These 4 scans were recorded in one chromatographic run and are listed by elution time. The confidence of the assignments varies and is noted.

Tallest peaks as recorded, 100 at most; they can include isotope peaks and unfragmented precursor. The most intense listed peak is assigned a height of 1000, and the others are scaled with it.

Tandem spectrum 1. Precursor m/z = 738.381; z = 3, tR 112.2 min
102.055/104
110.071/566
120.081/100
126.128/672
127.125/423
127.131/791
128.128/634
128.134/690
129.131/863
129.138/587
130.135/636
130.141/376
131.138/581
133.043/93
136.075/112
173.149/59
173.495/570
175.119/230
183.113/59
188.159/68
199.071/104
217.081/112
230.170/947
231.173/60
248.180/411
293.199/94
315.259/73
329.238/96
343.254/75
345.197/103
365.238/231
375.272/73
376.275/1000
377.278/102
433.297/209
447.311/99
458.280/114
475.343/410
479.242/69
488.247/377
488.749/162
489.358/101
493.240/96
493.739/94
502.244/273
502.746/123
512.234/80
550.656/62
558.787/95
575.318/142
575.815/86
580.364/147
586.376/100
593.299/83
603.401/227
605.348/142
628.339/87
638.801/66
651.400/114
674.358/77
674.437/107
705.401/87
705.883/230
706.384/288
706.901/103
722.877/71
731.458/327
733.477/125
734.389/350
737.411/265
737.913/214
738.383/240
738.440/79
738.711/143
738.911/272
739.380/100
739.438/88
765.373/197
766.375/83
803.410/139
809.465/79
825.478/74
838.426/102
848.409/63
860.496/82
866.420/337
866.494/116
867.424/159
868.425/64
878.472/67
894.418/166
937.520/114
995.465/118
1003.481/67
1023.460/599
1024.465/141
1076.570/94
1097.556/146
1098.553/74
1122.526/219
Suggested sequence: (tmt)-Q(-nh3)FNYTHIC(cam)AGASAFGK(tmt), probability 0.35; alternatively (tmt)-QFN(-nh3)YTHIC(cam)AGASAFGK(tmt), probability 0.35; alternatively other, probability 0.30
Precursor neutral mass: 2212.121 Da
Annotated peaks (best match): 376.275 is y1 | 230.170 is cleaved tag | 129.131 is reporter | 127.131 is reporter | 128.134 is reporter | 126.128 is reporter | 130.135 is reporter | 128.128 is reporter | 129.138 is reporter | 131.138 is reporter | 110.071 is imm H | 127.125 is reporter | 130.141 is reporter | 866.420 is b5 | 502.244 is b6^2 | 433.297 is y2 | 765.373 is b4 | 867.424 is b5 13C | 580.364 is y3 | 1097.556 is y9 | 502.746 is b6^2 13C | 866.494 is y7 | 651.400 is y4 | 937.520 is y8 | 136.075 is imm Y | 377.278 is y1 13C | 838.426 is a5 | 120.081 is imm F | 493.240 is b6-H2O^2 | 558.787 is b7^2 | 493.739 is b6-H2O^2 13C | 133.043 is imm C(cam) | 766.375 is b4 13C | 809.465 is y6 | 674.358 is y11^2 | 1098.553 is y9 13C | 1003.481 is b6 | 638.801 is b8^2 | 868.425 is b5 13C2 | 848.409 is b5-H2O | 231.173 is cleaved tag 13C

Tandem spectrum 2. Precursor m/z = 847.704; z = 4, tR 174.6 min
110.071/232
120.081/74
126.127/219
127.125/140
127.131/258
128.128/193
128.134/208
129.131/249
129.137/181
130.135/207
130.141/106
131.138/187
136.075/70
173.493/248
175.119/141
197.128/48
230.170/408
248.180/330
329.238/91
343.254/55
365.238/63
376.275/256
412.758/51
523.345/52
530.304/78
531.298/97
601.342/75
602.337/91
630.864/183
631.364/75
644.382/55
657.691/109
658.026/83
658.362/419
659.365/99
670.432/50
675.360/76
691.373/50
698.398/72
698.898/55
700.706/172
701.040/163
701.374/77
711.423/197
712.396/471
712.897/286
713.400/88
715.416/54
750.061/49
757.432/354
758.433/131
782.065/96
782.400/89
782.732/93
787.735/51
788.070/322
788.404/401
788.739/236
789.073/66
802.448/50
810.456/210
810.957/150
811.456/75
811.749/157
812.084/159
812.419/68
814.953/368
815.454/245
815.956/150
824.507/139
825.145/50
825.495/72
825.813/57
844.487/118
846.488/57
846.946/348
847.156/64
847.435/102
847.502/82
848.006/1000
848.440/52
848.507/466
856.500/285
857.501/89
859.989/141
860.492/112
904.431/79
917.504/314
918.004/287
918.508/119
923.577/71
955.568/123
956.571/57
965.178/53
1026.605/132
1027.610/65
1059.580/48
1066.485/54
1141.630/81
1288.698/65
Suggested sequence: (tmt)-VSNVAGAMEC(cam)SADLFVK(tmt)EPATFVEK(tmt) at M+1, probability 0.30; alternatively other, probability 0.70
Precursor neutral mass: 3386.787 Da (M+1 peak)
Annotated peaks: 230.170 is cleaved tag | 757.432 is b6 | 127.131 is reporter | 376.275 is y1 | 129.131 is reporter | 126.127 is reporter | 810.456 is b7-H2O | 128.134 is reporter | 130.135 is reporter | 128.128 is reporter | 131.138 is reporter | 129.137 is reporter | 127.125 is reporter | 1026.605 is y14^2 | 758.433 is b6 13C | 130.141 is reporter | 329.238 is b1 | 1141.630 is y16-NH3^2 | 530.304 is b3 | 811.456 is b7-H2O 13C | 120.081 is imm F

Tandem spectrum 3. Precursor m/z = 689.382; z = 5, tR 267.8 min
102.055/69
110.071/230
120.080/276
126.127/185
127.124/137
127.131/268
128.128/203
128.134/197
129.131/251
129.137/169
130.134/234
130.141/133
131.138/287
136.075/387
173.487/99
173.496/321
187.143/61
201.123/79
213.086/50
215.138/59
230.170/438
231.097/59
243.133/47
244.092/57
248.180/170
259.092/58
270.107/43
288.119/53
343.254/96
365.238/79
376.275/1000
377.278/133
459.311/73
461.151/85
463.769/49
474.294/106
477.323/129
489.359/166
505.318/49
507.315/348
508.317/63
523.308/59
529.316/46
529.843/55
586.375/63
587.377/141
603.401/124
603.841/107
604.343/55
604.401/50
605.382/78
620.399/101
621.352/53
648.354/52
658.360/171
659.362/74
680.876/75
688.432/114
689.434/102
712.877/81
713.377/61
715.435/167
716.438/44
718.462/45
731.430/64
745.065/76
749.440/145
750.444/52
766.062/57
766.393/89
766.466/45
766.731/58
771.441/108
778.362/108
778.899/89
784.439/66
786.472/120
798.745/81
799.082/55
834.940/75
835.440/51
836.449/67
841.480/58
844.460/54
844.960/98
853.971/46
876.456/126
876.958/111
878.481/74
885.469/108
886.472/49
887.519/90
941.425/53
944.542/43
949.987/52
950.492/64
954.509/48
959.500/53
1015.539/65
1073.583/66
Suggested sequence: (tmt)-FDK(tmt)IEDM(ox)AMLTFLHEPAVLYNLK(tmt) at M+1, probability 0.90; alternatively (tmt)-FDK(tmt)IEDMAM(ox)LTFLHEPAVLYNLK(tmt) at M+1, probability 0.05
Explained intensity: 57%
Precursor neutral mass: 3441.874 Da (M+1 peak)
Annotated peaks (best match): 376.275 is y1 | 230.170 is cleaved tag | 136.075 is imm Y | 131.138 is reporter | 120.080 is imm F | 127.131 is reporter | 129.131 is reporter | 130.134 is reporter | 110.071 is imm H | 128.128 is reporter | 128.134 is reporter | 126.127 is reporter | 129.137 is reporter | 489.359 is y2 | 749.440 is y4-NH3 | 587.377 is y3-NH3 13C | 127.124 is reporter | 130.141 is reporter | 377.278 is y1 13C | 876.456 is b11-H2O^2 | 603.401 is y3 | 876.958 is b11-H2O^2 13C | 885.469 is b11^2 | 603.841 is b6^2 | 766.393 is b15^3 13C | 712.877 is b8^2 | 834.940 is b10^2 | 102.055 is imm E | 1015.539 is b13^2 | 950.492 is b12-H2O^2 13C | 586.375 is y3-NH3 | 713.377 is b8^2 13C | 766.731 is b15^3 13C2 | 766.062 is b15^3 | 604.343 is b6^2 13C | 750.444 is y4-NH3 13C | 949.987 is b12-H2O^2 | 835.440 is b10^2 13C | 604.401 is y3 13C | 766.466 is y4

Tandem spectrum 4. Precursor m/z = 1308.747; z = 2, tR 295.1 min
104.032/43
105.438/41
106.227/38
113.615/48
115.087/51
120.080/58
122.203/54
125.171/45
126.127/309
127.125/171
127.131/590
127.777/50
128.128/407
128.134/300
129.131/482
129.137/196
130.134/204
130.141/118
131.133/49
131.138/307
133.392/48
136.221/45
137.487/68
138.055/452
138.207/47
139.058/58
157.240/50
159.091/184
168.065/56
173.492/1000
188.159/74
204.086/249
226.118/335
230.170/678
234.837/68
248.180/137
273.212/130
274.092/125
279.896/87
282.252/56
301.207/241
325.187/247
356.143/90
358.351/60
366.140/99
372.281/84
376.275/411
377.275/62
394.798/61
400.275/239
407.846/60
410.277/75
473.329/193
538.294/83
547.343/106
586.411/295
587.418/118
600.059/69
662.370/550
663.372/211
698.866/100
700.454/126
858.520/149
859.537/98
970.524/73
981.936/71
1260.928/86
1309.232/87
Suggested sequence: (tmt)-AVFN(deam)GLNQMIVVELGTNPLK(tmt), probability 0.75; alternatively other, probability 0.25
Precursor neutral mass: 2615.479 Da
Annotated peaks: 230.170 is cleaved tag | 127.131 is reporter | 662.370 is b4 | 129.131 is reporter | 376.275 is y1 | 128.128 is reporter | 126.127 is reporter | 131.138 is reporter | 128.134 is reporter | 586.411 is y3 | 325.187 is NPL internal | 301.207 is b1 | 400.275 is b2 | 663.372 is b4 13C | 130.134 is reporter | 129.137 is reporter | 127.125 is reporter | 858.520 is y6 | 273.212 is a1 | 700.454 is y4 | 587.418 is y3 13C | 130.141 is reporter | 547.343 is b3 | 372.281 is a2 | 377.275 is y1 13C | 120.080 is imm F | 131.133 is reporter

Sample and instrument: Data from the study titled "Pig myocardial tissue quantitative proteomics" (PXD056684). Sample: Sus scrofa domesticus. Experimental condition: strain: Large White; material: myocardial tissue. Enzymatic digestion was performed using trypsin. Precursors were fragmented using HCD; instrument: Orbitrap Fusion.